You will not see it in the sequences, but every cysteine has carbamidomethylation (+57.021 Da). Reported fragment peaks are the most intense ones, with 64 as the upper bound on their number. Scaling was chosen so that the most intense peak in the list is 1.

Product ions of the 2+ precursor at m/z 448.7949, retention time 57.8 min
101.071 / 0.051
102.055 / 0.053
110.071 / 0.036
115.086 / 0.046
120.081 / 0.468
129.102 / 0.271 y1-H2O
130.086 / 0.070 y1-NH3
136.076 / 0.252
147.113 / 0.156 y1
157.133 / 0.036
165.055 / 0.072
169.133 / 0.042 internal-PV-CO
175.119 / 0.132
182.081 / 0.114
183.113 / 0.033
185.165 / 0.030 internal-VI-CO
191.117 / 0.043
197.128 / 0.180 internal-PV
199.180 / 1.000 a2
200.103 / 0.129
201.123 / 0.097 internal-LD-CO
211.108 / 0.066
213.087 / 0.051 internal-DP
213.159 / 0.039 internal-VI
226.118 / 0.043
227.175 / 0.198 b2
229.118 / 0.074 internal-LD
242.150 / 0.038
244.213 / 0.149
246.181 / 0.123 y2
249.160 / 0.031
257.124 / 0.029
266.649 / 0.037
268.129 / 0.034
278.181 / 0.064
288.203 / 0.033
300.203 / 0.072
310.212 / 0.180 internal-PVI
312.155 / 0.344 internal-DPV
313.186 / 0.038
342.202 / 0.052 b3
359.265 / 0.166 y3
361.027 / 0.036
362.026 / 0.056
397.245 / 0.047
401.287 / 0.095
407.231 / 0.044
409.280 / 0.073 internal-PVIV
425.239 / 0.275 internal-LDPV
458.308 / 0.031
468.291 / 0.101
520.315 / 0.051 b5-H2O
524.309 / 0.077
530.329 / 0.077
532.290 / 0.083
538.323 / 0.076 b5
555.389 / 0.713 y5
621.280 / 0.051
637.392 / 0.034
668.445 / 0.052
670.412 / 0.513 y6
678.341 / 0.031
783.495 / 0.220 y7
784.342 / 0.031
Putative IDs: {"LLDPVIVK": "99%"}
Mods: none
Error: +1.1 ppm
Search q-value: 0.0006
Residues whose order the peaks leave open: P4-V5

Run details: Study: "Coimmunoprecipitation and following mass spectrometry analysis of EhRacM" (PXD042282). The sample was prepared from Entamoeba histolytica HM-1:IMSS. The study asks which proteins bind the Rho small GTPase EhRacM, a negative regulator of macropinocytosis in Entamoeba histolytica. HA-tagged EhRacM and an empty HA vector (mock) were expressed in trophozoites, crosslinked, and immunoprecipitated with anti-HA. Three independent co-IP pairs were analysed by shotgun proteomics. Experimental condition: strain: HM-1:IMSS; material: trophozoites; genotype: empty vector (pEhEx-HA mock); treatment: DSP crosslinking; medium: BIS medium; extract: anti-HA co-immunoprecipitation eluate. Protease used: trypsin. Recorded on Orbitrap Fusion Lumos.